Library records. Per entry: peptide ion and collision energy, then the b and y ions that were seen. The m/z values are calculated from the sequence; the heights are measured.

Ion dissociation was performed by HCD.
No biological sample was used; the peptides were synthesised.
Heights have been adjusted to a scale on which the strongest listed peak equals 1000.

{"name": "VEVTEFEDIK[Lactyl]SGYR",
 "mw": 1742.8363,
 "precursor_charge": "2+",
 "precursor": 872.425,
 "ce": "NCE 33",
 "ions": [[229.118,1000,"b(2)"],[1186.574,936,"y(9)"],[1416.664,702,"y(11)"],[1039.505,543,"y(8)"],[1315.616,446,"y(10)"],[910.463,416,"y(7)"],[795.436,381,"y(6)"],[682.352,309,"y(5)"],[482.236,281,"y(4)"],[1515.733,234,"y(12)"],[175.119,179,"y(1)"],[328.187,132,"b(3)"],[429.234,104,"b(4)"],[395.204,100,"y(3)"],[558.277,31,"b(5)"],[338.182,21,"y(2)"],[834.388,14,"b(7)"],[705.345,14,"b(6)"]]}

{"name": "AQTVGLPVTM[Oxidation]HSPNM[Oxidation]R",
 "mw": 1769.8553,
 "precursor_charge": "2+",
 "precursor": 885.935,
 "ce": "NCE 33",
 "ions": [[301.151,1000,"b(3)"],[570.325,217,"b(6)"],[1201.545,196,"y(10)"],[175.119,115,"y(1)"],[1335.673,79,"b(13)"],[620.282,78,"y(5)"],[1314.629,41,"y(11)"],[601.276,40,"y(10) 2+"],[322.154,35,"y(2)"],[1470.719,27,"y(13)"],[668.340,13,"b(13) 2+"]]}

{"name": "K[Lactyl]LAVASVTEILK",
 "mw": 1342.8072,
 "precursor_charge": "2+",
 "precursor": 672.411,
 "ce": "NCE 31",
 "ions": [[1030.614,1000,"y(10)"],[385.245,863,"b(3)"],[314.207,693,"b(2)"],[860.509,400,"y(8)"],[147.113,346,"y(1)"],[959.577,227,"y(9)"],[789.472,219,"y(7)"],[371.229,206,"b(7) 2+"],[484.313,142,"b(4)"],[603.371,100,"y(5)"],[260.197,95,"y(2)"],[373.281,79,"y(3)"],[1143.698,77,"y(11)"],[702.440,38,"y(6)"],[502.324,30,"y(4)"],[971.541,14,"b(9)"],[430.758,8,"y(8) 2+"],[515.811,4,"y(10) 2+"],[1084.625,2,"b(10)"]]}

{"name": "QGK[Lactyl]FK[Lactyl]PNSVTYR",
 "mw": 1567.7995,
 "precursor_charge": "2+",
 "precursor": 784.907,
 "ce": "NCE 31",
 "ions": [[836.426,1000,"y(7)"],[386.203,603,"b(3)"],[1036.542,232,"y(8)"],[175.119,176,"y(1)"],[1183.611,159,"y(9)"],[516.261,119,"b(8) 2+"],[439.230,87,"y(3)"],[518.775,79,"y(8) 2+"],[739.373,77,"y(6)"],[625.330,64,"y(5)"],[533.272,53,"b(4)"],[338.182,51,"y(2)"],[1383.727,21,"y(10)"],[830.441,14,"b(6)"],[733.388,14,"b(5)"],[538.298,11,"y(4)"],[186.087,10,"b(2)"]]}

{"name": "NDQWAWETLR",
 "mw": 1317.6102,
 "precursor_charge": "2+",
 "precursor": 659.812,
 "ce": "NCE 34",
 "ions": [[775.410,1000,"y(6)"],[961.489,797,"y(7)"],[704.373,707,"y(5)"],[358.136,418,"b(3)"],[175.119,414,"y(1)"],[518.293,298,"y(4)"],[230.077,258,"b(2)"],[389.251,212,"y(3)"],[1089.548,166,"y(8)"],[288.203,103,"y(2)"],[544.215,86,"b(4)"]]}

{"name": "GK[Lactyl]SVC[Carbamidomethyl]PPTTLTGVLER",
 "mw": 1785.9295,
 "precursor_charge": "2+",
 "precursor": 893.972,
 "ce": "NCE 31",
 "ions": [[1183.668,1000,"y(11)"],[592.338,422,"y(11) 2+"],[258.145,283,"b(2)"],[345.177,255,"b(3)"],[175.119,224,"y(1)"],[674.383,139,"y(6)"],[1086.615,121,"y(10)"],[573.336,116,"y(5)"],[304.162,51,"y(2)"],[417.246,44,"y(3)"],[888.515,43,"y(8)"],[543.811,40,"y(10) 2+"],[787.467,36,"y(7)"],[636.319,24,"b(12) 2+"],[1214.609,17,"b(11)"],[989.563,13,"y(9)"],[1343.699,12,"y(12)"],[1113.561,10,"b(10)"],[516.314,9,"y(4)"],[604.276,4,"b(5)"]]}

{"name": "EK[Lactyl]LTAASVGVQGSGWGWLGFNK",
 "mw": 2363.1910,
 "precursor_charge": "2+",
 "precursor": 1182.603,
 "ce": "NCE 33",
 "ions": [[330.166,1000,"b(2)"],[465.246,836,"y(4)"],[821.430,722,"y(7)"],[1492.733,626,"y(14)"],[443.250,603,"b(3)"],[578.330,584,"y(5)"],[1208.585,503,"y(11)"],[261.156,406,"y(2)"],[1678.834,377,"y(16)"],[1064.531,374,"y(9)"],[764.409,331,"y(6)"],[1591.802,276,"y(15)"],[1007.510,251,"y(8)"],[408.224,243,"y(3)"],[147.113,239,"y(1)"],[1336.643,146,"y(12)"]]}

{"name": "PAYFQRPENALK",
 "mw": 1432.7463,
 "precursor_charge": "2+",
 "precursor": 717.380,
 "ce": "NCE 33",
 "ions": [[169.097,1000,"b(2)"],[587.786,775,"b(10) 2+"],[1265.664,677,"y(10)"],[1174.564,633,"b(10)"],[147.113,586,"y(1)"],[1102.600,583,"y(9)"],[552.267,571,"b(9) 2+"],[1287.648,490,"b(11)"],[332.160,468,"b(3)"],[1336.701,398,"y(11)"],[955.532,310,"y(8)"],[668.854,301,"y(11) 2+"],[763.389,297,"b(6)"],[633.336,296,"y(10) 2+"],[260.197,294,"y(2)"],[671.372,231,"y(6)"],[989.484,192,"b(8)"],[827.473,183,"y(7)"],[1103.527,169,"b(9)"],[445.277,152,"y(4)"],[644.328,96,"b(11) 2+"],[479.229,96,"b(4)"],[331.234,85,"y(3)"],[495.246,76,"b(8) 2+"],[607.287,47,"b(5)"],[551.804,41,"y(9) 2+"]]}